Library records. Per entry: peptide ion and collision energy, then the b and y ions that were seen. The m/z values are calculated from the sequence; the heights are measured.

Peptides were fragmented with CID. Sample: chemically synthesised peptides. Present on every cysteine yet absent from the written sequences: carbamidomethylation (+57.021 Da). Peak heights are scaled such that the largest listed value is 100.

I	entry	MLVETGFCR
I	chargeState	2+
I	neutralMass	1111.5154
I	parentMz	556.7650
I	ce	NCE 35
175.119: 1 y1 | 245.132: 38 b2 | 270.123: 1 y4++ | 320.647: 1 y5++ |
335.150: 6 y2 | 344.200: 23 b3 | 385.169: 1 y6++ | 434.703: 17 y7++ |
473.243: 18 b4 | 482.218: 12 y3 | 491.245: 5 y8++ | 539.240: 43 y4 |
574.291: 11 b5 | 631.312: 4 b6 | 640.287: 52 y5 | 769.330: 77 y6 |
778.380: 3 b7 | 868.398: 100 y7 | 938.411: 3 b8 | 981.482: 6 y8

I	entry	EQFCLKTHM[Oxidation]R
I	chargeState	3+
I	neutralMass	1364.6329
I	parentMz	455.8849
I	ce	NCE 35
175.119: 4 y1 | 230.110: 3 y3++ | 258.108: 7 b2 | 280.634: 7 y4++ |
322.154: 4 y2 | 344.682: 34 y5++ | 401.224: 30 y6++ | 405.177: 4 b3 |
454.221: 1 b7++ | 459.213: 4 y3 | 481.239: 64 y7++ | 522.750: 8 b8++ |
554.773: 100 y8++ | 560.261: 21 y4 | 565.208: 3 b4 | 596.268: 12 b9++ |
618.802: 7 y9++ | 678.292: 1 b5 | 688.356: 1 y5 | 801.440: 1 y6

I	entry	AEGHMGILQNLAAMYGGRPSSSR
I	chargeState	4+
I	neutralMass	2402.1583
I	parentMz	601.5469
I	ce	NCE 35
175.095: 1 y3++ | 175.119: 1 y1 | 201.087: 1 b2 | 218.611: 1 y4++ |
230.461: 1 y6+++ | 258.108: 1 b3 | 262.151: 1 y2 | 267.138: 1 y5++ |
268.475: 1 y8+++ | 292.118: 1 b6++ | 322.830: 1 y9+++ | 345.188: 1 y6++ |
348.660: 1 b7++ | 349.183: 1 y3 | 366.510: 1 y10+++ | 373.699: 1 y7++ |
390.189: 1 y11+++ | 395.167: 1 b4 | 402.210: 7 y8++ | 405.202: 2 b8++ |
413.868: 1 y12+++ | 436.215: 1 y4 | 451.563: 1 y13+++ | 469.232: 10 b9++ |
483.741: 10 y9++ | 489.577: 3 y14+++ | 526.208: 14 b5 | 526.253: 14 b10++ |
532.263: 4 y15+++ | 533.268: 4 y5 | 549.261: 18 y10++ | 569.958: 6 y16+++ |
582.795: 28 b11++ | 583.229: 29 b6 | 584.780: 55 y11++ | 607.653: 1 y17+++ |
618.314: 5 b12++ | 620.299: 100 y12++ | 624.307: 2 b18+++ | 626.660: 1 y18+++ |
653.832: 6 b13++ | 670.340: 1 y19+++ | 676.841: 11 y13++ | 689.369: 1 y6 |
696.313: 3 b7 | 714.679: 1 b21+++ | 733.862: 23 y14++ | 735.034: 4 y21+++ |
743.690: 1 b22+++ | 746.390: 1 y7 | 778.048: 1 y22+++ | 800.884: 3 b15++ |
803.412: 1 y8 | 809.397: 4 b8 | 829.395: 1 b16++ | 854.433: 1 y16++ |
857.906: 1 b17++ | 935.956: 1 b18++ | 937.456: 2 b9 | 939.486: 1 y18++ |
966.475: 1 y9 | 984.483: 1 b19++ | 1027.999: 1 b20++ | 1051.499: 1 b10 |
1073.536: 1 y20++ | 1164.583: 1 b11 | 1235.620: 1 b12

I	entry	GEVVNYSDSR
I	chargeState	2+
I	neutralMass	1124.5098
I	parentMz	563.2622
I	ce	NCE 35
175.119: 1 y1 | 187.071: 10 b2 | 262.151: 13 y2 | 286.140: 40 b3 |
314.140: 1 y5++ | 371.162: 1 y6++ | 377.178: 15 y3 | 385.208: 33 b4 |
420.696: 2 y7++ | 464.210: 55 y4 | 470.230: 36 y8++ | 499.251: 15 b5 |
534.751: 2 y9++ | 627.273: 39 y5 | 662.314: 20 b6 | 741.316: 100 y6 |
749.346: 6 b7 | 840.385: 59 y7 | 864.373: 9 b8 | 939.453: 15 y8 |
951.405: 2 b9

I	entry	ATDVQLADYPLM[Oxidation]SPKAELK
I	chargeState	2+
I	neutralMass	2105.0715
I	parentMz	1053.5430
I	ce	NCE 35
387.187: 2 b4 | 389.239: 1 y3 | 460.277: 3 y4 | 515.246: 4 b5 |
565.318: 2 y10++ | 588.372: 1 y5 | 628.330: 13 b6 | 646.850: 2 y11++ |
685.424: 12 y6 | 699.367: 8 b7 | 704.363: 1 y12++ | 739.882: 1 y13++ |
772.456: 20 y7 | 796.424: 15 y14++ | 814.394: 26 b8 | 823.908: 1 b15++ |
859.427: 1 b16++ | 860.453: 6 y15++ | 909.987: 24 y16++ | 919.492: 10 y8 |
923.948: 4 b17++ | 967.501: 6 y17++ | 977.457: 23 b9 | 980.490: 5 b18++ |
1032.576: 5 y9 | 1074.510: 1 b10 | 1129.629: 86 y10 | 1187.594: 3 b11 |
1292.692: 100 y11 | 1334.630: 6 b12 | 1407.719: 44 y12 | 1421.662: 3 b13 |
1478.756: 43 y13 | 1518.714: 1 b14 | 1591.840: 19 y14 | 1646.809: 1 b15 |
1717.847: 3 b16 | 1719.899: 5 y15 | 1818.967: 1 y16 | 1846.889: 10 b17 |
1933.994: 1 y17 | 1959.973: 2 b18

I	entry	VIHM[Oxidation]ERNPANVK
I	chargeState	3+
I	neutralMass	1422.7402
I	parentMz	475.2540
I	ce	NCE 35
147.113: 1 y1 | 180.616: 1 y3++ | 213.160: 3 b2 | 216.134: 1 y4++ |
246.181: 1 y2 | 249.131: 1 b4++ | 264.661: 1 y5++ | 321.682: 1 y6++ |
350.219: 3 b3 | 360.224: 1 y3 | 391.703: 1 b6++ | 399.733: 1 y7++ |
431.261: 1 y4 | 448.724: 2 b7++ | 497.250: 1 b8++ | 497.254: 1 b4 |
528.314: 2 y5 | 532.769: 3 b9++ | 537.772: 11 y9++ | 589.790: 3 b10++ |
606.301: 100 y10++ | 626.297: 1 b5 | 639.325: 5 b11++ | 642.357: 1 y6 |
662.843: 6 y11++ | 782.398: 1 b6 | 798.458: 1 y7 | 896.441: 1 b7 |
927.501: 1 y8

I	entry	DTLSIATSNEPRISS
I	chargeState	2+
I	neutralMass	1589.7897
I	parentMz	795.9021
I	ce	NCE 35
306.166: 1 y3 | 330.166: 2 b3 | 417.198: 5 b4 | 445.222: 1 y8++ |
462.267: 15 y4 | 530.282: 9 b5 | 531.265: 4 y10++ | 559.320: 100 y5 |
601.319: 12 b6 | 631.323: 2 y12++ | 643.323: 10 b12++ | 688.362: 33 y6 |
699.865: 34 b13++ | 702.367: 11 b7 | 738.389: 14 y14++ | 743.381: 64 b14++ |
789.399: 1 b8 | 802.405: 12 y7 | 889.437: 22 y8 | 903.442: 6 b9 |
990.485: 30 y9 | 1032.484: 61 b10 | 1061.522: 37 y10 | 1129.537: 3 b11 |
1174.606: 10 y11 | 1261.638: 4 y12 | 1285.638: 5 b12 | 1374.722: 1 y13 |
1398.722: 2 b13